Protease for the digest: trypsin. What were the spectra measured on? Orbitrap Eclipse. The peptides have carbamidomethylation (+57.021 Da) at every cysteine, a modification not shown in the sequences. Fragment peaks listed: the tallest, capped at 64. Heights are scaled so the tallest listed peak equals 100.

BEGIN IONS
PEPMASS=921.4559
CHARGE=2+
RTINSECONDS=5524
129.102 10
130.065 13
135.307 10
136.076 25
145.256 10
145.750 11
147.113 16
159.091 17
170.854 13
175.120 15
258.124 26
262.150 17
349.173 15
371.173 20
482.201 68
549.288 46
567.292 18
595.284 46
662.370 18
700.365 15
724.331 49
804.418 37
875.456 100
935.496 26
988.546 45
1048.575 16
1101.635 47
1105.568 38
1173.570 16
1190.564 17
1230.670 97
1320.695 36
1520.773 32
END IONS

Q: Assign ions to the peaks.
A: 129.102 [y(1)-H2O], 136.076 [imm Y], 147.113 [y(1)], 159.091 [imm W], 258.124 [b(2)], 349.173 [y(3)], 549.288 [y(5)], 662.370 [y(6)], 935.496 [y(8)], 1048.575 [y(9)], 1105.568 [y(10)], 1320.695 [y(12)]

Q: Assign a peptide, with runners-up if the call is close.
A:
1) WATYNTGISWISIDSK	99%

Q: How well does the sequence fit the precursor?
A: The calculated m/z is 921.4571, so the error is -1.3 ppm.

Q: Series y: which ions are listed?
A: y1, y3, y5, y6, y8, y9, y10 and y12.

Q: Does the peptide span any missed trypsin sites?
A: The peptide contains none.